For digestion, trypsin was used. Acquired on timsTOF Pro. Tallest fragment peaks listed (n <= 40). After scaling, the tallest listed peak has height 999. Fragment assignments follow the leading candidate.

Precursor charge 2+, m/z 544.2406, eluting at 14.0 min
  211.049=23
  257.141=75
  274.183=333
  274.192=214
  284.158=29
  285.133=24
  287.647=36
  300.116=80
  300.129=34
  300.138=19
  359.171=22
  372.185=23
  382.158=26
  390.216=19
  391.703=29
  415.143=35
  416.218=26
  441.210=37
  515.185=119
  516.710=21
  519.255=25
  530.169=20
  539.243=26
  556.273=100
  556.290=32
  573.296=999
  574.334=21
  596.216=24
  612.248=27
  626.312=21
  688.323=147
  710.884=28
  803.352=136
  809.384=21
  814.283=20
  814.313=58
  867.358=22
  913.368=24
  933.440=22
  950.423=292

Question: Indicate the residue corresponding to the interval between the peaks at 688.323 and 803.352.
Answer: The gap comes to 115.029. The residue that fits is aspartate (D), residue mass 115.027.

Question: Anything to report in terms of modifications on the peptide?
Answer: No, none to report.

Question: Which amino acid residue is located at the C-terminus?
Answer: R, that is, arginine.

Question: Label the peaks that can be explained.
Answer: a2 = 257.141, y2 = 274.183, b2 = 285.133, internal-DPS = 300.116, y3-NH3 = 372.185, b3-H2O = 382.158, internal-DDPS = 415.143, b4 = 515.185, y5-NH3 = 556.273, y5 = 573.296, b5 = 612.248, y6 = 688.323, y7 = 803.352, b7 = 814.313, b8 = 913.368, y8 = 950.423

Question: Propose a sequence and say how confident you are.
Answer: HFDDPSDVR
Confidence in the match: 0.99

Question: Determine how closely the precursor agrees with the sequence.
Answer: The expected m/z is 544.2438, making the error -5.9 ppm.

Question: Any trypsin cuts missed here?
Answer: None present.